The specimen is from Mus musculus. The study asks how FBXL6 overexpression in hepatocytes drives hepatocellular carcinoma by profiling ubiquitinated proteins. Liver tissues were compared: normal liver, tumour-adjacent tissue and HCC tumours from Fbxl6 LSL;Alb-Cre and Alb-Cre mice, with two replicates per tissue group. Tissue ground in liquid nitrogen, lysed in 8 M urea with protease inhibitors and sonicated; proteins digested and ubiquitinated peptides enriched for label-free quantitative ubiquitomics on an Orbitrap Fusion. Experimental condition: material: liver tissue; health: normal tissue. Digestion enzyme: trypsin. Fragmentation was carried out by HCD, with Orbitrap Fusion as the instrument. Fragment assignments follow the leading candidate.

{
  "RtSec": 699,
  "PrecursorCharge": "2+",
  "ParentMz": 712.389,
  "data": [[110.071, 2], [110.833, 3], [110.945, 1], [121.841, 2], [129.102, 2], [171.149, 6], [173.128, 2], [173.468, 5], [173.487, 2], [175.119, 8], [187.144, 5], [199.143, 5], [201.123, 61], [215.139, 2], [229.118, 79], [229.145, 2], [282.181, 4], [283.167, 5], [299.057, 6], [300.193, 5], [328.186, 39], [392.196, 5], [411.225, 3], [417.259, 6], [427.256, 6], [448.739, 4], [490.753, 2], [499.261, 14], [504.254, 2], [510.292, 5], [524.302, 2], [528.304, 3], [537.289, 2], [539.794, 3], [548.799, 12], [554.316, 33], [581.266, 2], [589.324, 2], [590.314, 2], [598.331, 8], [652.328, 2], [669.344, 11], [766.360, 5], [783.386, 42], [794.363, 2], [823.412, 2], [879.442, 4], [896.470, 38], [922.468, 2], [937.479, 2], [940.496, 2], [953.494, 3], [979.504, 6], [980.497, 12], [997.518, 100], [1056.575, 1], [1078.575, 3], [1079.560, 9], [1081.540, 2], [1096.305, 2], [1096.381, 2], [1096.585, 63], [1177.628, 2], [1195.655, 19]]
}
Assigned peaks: 110.071 -> H immonium | 171.149 -> internal VV-CO | 175.119 -> y1 | 187.144 -> internal TI-CO | 199.143 -> internal VV | 201.123 -> a2 | 215.139 -> internal TI | 229.118 -> b2 | 300.193 -> a3 | 328.186 -> b3 | 392.196 -> y5^2 | 417.259 -> y2 | 427.256 -> b4 | 448.739 -> y6^2 | 490.753 -> y7-NH3^2 | 499.261 -> y7^2 | 510.292 -> b5-H2O | 528.304 -> b5 | 537.289 -> y3-NH3 | 539.794 -> y8-H2O^2 | 548.799 -> y8^2 | 554.316 -> y3 | 589.324 -> y9-H2O^2 | 598.331 -> y9^2 | 669.344 -> y4 | 766.360 -> y5-NH3 | 783.386 -> y5 | 879.442 -> y6-NH3 | 896.470 -> y6 | 979.504 -> y7-H2O | 980.497 -> y7-NH3 | 997.518 -> y7 | 1078.575 -> y8-H2O | 1079.560 -> y8-NH3 | 1096.585 -> y8 | 1195.655 -> y9
Putative IDs: {"DIVVTINDHK(gg)R": 0.99}
Modifications: a diglycine remnant of ubiquitin on K10; Formula: C60H102N20O20; Backbone bonds with an ion: 9 of 10; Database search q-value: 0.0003